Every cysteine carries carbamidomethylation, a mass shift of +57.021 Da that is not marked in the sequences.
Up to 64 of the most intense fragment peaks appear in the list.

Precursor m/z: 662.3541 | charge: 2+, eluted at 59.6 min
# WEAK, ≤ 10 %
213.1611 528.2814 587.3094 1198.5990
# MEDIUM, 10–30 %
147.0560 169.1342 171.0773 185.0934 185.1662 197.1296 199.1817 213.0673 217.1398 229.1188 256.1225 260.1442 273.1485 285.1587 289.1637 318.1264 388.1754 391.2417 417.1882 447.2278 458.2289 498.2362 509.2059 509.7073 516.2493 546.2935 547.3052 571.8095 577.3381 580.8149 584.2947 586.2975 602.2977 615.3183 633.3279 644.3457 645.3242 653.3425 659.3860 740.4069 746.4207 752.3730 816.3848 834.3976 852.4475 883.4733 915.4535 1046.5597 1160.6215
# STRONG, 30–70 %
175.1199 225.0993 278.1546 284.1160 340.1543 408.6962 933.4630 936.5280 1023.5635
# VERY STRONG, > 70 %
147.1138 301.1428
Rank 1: (+26)-HHSPVYSVIMK (moderate)
Observed mass: 1322.694 Da
Peak assignments: y1 (147.1138); y2 (278.1546); y3 (391.2417); y5 (577.3381); y6 (740.4069); y8 (936.5280); y9 (1023.5635); y10 (1160.6215); y10²⁺ (580.8149); b2 (301.1428); b3 (388.1754); b5 (584.2947); b7 (834.3976); b8 (933.4630); y2-H2O (260.1442); y10-H2O²⁺ (571.8095); b7-H2O (816.3848); b7-H2O²⁺ (408.6962); b8-H2O (915.4535); b8-H2O²⁺ (458.2289); a2 (273.1485); prec-H2O²⁺ (653.3425); internal-PV-CO (169.1342); internal-SP (185.0934); internal-VI-CO (185.1662); internal-PV (197.1296); internal-VI (213.1611); internal-HS (225.0993); internal-SPVY (447.2278); internal-PVYSV (546.2935)

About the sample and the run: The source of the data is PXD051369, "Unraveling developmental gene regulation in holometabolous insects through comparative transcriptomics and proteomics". Taxonomy: Bombyx mori. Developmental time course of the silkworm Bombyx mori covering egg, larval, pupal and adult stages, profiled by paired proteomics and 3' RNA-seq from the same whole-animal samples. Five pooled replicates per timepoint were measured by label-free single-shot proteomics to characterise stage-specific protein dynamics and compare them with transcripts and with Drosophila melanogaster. Experimental condition: material: whole animal; time: egg, freshly laid (white); stage: egg. Cleaved with trypsin. Fragmentation by HCD; spectra measured on Orbitrap Exploris 480.